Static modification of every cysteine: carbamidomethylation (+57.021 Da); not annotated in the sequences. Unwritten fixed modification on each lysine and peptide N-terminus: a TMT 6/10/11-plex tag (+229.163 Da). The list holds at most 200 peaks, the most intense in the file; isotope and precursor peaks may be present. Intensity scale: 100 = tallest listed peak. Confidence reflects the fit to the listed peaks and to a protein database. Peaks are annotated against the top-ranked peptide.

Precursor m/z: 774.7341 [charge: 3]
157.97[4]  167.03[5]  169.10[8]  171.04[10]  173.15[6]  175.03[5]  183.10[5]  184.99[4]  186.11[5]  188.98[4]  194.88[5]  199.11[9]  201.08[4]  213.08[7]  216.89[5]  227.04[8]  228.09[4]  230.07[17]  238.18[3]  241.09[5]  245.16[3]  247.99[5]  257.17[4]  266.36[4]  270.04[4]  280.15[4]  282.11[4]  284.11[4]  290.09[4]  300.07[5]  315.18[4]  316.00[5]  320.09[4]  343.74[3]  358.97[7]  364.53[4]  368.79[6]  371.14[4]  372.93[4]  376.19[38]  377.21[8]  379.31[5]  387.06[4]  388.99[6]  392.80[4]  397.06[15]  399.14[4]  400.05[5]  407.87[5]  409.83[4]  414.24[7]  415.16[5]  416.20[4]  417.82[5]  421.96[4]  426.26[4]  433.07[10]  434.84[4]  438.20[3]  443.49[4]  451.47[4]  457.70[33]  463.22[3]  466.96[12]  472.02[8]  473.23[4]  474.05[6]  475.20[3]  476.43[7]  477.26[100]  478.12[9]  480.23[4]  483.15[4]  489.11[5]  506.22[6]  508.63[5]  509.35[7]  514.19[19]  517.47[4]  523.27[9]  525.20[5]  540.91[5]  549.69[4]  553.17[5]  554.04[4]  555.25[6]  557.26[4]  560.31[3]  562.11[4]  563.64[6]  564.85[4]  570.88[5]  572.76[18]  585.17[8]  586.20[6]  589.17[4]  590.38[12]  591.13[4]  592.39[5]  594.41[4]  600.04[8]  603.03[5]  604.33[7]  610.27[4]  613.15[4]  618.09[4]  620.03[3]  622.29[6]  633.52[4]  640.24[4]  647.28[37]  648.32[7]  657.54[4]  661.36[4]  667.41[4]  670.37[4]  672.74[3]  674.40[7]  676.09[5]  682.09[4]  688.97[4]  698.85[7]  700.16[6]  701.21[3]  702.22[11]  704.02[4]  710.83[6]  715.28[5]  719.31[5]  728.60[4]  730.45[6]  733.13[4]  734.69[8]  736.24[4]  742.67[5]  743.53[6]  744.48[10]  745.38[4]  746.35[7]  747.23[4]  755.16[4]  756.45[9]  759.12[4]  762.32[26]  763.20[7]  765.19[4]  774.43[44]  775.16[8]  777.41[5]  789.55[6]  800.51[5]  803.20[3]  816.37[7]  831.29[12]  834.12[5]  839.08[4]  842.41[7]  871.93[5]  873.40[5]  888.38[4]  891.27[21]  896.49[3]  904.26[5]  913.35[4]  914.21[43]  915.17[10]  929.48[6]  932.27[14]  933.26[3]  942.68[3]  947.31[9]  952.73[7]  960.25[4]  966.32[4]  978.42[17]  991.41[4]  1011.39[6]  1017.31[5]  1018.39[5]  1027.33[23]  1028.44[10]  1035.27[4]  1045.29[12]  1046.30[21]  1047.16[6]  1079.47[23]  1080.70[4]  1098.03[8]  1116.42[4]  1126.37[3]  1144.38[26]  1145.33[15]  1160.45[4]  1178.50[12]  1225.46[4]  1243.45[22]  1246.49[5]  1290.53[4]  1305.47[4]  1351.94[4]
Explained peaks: [(477.26, "y2"), (914.21, "b6-H2O or b15-H2O++"), (376.19, "y1"), (647.28, "y4"), (762.32, "y5"), (1144.38, "b8"), (1027.33, "b7-H2O"), (1079.47, "y8"), (1243.45, "b9"), (891.27, "y6"), (572.76, "b8++"), (978.42, "y7"), (397.06, "b1"), (1145.33, "b8 M+1"), (932.27, "b6"), (1178.50, "y9"), (831.29, "b5"), (590.38, "y3"), (1045.29, "b7"), (702.22, "b4"), (1028.44, "b7-H2O M+1"), (478.12, "y2 M+1"), (523.27, "b7++"), (199.11, "b1++"), (947.31, "b7-H3PO4"), (377.21, "y1 M+1"), (648.32, "y4 M+1"), (763.20, "y5 M+1"), (933.26, "b6 M+1")]
Assignment: S[Phospho]TGFETLVVTSEDGITK (prob. 90%); else ST[Phospho]GFETLVVTSEDGITK (prob. 10%)
Mods: phosphorylation on S1
Chemical formula: C93[13C]8H167N20[15N]2O37P
Precursor error: -0.2 ppm
Intensity explained: 37%
Protein match: Enoyl-CoA delta isomerase 2 (ECI2, O75521)
Position in protein: 136-152
Species: Homo sapiens
Residues whose order the peaks leave open: T2-F4

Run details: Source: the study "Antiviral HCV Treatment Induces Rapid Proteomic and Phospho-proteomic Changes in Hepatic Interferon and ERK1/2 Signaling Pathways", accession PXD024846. Species sampled: Homo sapiens. Experimental condition: material: liver biopsy; clinical group: chronic hepatitis C virus infection; treatment: before and after direct-acting antiviral therapy mixed in TMT plex. Instrument for these spectra: Orbitrap Fusion. Fragment tolerance: 0.5 m/z.